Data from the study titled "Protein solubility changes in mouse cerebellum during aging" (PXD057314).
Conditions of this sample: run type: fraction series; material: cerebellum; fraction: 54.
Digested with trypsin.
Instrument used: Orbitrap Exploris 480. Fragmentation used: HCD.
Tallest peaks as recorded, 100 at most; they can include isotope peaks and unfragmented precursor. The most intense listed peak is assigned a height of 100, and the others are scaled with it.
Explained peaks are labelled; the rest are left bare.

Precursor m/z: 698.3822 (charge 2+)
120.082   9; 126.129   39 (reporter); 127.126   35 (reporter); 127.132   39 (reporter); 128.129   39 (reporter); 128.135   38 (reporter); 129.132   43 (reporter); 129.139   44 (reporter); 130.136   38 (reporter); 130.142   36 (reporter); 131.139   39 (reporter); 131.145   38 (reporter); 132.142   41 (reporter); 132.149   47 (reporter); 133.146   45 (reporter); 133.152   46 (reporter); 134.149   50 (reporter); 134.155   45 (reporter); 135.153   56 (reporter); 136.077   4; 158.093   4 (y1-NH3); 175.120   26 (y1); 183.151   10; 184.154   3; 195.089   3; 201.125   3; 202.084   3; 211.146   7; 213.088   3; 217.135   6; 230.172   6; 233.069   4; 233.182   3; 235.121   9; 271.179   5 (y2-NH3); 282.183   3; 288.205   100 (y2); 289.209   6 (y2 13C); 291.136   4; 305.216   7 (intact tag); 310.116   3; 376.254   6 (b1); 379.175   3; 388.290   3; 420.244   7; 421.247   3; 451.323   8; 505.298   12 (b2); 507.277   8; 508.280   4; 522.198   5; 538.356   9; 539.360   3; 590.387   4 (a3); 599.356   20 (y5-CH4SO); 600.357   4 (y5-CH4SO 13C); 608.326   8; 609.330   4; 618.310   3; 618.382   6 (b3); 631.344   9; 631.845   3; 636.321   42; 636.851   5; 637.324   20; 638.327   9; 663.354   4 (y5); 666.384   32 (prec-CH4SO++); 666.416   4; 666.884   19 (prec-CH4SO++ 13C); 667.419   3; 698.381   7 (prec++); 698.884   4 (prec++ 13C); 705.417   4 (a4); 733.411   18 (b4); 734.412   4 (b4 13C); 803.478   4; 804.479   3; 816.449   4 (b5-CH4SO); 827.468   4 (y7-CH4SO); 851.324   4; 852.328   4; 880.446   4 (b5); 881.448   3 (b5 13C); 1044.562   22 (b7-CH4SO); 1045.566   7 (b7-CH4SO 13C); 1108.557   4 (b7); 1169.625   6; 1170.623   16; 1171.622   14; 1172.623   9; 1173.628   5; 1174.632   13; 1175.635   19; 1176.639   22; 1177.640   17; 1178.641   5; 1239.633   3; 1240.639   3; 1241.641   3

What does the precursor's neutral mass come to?
Taking the proton mass 1.00728 off the m/z and then multiplying by 2 gives 1394.750 Da.

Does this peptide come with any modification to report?
Affirmative: a TMTpro tag on the N-terminus and oxidation on M5.

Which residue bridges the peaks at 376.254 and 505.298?
The observed gap, 129.044, agrees with the residue mass of glutamate (E), 129.043.

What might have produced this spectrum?
[+304.2071]-AEIDM[+15.9949]LDIR [confident]

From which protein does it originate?
Annexin A4 (Anxa4, P97429), residues 276 to 284.